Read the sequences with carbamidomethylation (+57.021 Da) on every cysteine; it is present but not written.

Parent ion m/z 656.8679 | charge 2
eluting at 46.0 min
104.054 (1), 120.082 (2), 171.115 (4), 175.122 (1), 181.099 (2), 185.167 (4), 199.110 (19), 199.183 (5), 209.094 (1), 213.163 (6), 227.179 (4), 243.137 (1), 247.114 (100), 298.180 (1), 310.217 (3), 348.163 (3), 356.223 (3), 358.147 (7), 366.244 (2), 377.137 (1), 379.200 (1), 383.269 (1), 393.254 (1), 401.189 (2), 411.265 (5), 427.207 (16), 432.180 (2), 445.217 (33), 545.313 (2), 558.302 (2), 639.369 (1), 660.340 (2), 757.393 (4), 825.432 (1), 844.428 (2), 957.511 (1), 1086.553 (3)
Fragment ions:
y1	175.122
a2	199.183
b2	227.179
b3	356.223
y7++	379.200
y5	545.313
y6	660.340
y7	757.393
y8	844.428
y9	957.511
y10	1086.553
Top hit: IIEISPN[Deamidated]GVVDR (strong, 90%)
Modified residues: deamidation on N7; Precursor mass error: +13.6 ppm; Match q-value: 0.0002; Neutral mass: 1311.721 Da; Residues whose order the peaks leave open: G8-D11

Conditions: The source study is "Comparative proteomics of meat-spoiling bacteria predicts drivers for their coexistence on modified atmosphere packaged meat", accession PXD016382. Experimental condition: material: bacterial cells; medium: meat simulation medium; time: exponential growth phase. Protease: trypsin. The measurements used Q Exactive HF-X as the mass spectrometer and HCD for fragmentation.